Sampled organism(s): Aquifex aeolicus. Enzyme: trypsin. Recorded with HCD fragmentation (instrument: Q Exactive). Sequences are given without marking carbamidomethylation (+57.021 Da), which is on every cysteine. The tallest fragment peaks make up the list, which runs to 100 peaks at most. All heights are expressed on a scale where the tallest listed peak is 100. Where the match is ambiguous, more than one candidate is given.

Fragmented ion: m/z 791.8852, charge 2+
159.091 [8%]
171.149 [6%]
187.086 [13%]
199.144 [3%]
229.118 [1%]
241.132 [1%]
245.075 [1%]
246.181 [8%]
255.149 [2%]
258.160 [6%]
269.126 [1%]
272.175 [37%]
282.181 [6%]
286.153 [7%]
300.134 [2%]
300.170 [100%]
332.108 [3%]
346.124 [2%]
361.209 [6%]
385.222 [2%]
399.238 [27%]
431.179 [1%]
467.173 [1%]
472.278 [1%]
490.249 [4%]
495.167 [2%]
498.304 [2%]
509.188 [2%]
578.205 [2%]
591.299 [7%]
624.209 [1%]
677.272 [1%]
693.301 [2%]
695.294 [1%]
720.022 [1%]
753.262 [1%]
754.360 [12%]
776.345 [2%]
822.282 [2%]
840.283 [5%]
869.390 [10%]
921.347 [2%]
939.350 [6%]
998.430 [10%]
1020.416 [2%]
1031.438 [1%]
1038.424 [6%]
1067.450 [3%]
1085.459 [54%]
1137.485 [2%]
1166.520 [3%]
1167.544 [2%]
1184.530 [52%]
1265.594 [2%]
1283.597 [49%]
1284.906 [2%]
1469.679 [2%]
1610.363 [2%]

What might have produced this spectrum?
LWVVSEDYTEDVK [secure]

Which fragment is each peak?
imm W	159.091
VV-CO internal	171.149
VV internal	199.144
ED internal	245.075
y2	246.181
WV-CO internal	258.160
a2	272.175
WV internal	286.153
b2	300.170
SED internal	332.108
TED internal	346.124
y3	361.209
WVV internal	385.222
b3	399.238
VSED internal	431.179
y4	490.249
b4	498.304
EDYT internal	509.188
y5	591.299
y6	754.360
y7	869.390
y8	998.430
y9-H2O	1067.450
y9	1085.459
y10-H2O	1166.520
y10	1184.530
y11-H2O	1265.594
y11	1283.597
y12	1469.679

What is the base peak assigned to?
Ion: b2. m/z: 300.170. Corresponds to the first 2 residues (LW), charge 1+.

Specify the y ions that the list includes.
y2, y3, y4, y5, y6, y7, y8, y9, y10, y11 and y12.

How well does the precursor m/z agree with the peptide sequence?
The expected m/z is 791.8854, making the error -0.3 ppm.